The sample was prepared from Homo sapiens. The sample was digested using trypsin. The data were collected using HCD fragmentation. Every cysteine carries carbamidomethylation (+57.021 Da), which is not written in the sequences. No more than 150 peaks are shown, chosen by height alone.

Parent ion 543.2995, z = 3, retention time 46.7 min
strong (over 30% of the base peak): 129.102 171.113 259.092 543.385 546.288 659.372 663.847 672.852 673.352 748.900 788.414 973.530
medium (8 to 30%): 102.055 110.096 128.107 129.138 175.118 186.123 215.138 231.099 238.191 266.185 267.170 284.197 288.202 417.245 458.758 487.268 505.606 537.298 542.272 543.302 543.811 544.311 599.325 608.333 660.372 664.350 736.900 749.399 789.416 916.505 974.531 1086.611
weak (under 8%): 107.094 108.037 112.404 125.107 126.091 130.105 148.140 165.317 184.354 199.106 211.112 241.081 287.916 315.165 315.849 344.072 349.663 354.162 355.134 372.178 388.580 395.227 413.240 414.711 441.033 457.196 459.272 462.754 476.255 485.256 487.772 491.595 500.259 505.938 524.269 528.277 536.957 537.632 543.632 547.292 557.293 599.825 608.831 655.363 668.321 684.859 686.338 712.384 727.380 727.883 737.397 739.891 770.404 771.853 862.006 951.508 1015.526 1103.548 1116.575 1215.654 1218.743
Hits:
#1 (ac)-LKEEIGKELEELR: firm
Modified residues: acetylation on the N-terminus
Monoisotopic mass: 1626.8829 Da
Error: -3.8 ppm
Intensity explained: 70%
Bonds covered: 12 of 12
Protein's organism: Homo sapiens
Fragment assignments: 102.06: imm. E, 128.11: a1, 171.11: int(IG), 175.12: y1, 186.12: int(GK), 231.10: int(EE-CO), 241.08: int(EE-H2O), 259.09: int(EE), 266.19: b2-H2O, 267.17: b2-NH3, 284.20: b2, 288.20: y2, 315.17: int(GKE), 372.18: int(EEI), 395.23: b3-H2O, 413.24: b3, 417.25: y3, 458.76: y7++, 476.26: b8-H2O++, 485.26: int(LEEL), 487.27: y8++, 487.77: y8++ iso1, 524.27: b4-H2O, 528.28: y4-H2O, 537.30: prec-H2O+++, 537.63: prec-H2O+++ iso1, 543.30: prec+++, 543.63: prec+++ iso1, 546.29: y4, 547.29: y4 iso1, 599.33: y10-H2O++, 599.83: y10-H2O++ iso1, 608.33: y10++, 608.83: y10++ iso1, 655.36: b5, 659.37: y5, 660.37: y5 iso1, 663.85: y11-H2O++, 664.35: y11-H2O++ iso1, 672.85: y11++, 673.35: y11++ iso1, 712.38: b6, 736.90: y12++, 737.40: y12++ iso1, 770.40: y6-H2O, 788.41: y6, 789.42: y6 iso1, 916.51: y7, 951.51: b8-H2O, 973.53: y8, 974.53: y8 iso1, 1086.61: y9, 1215.65: y10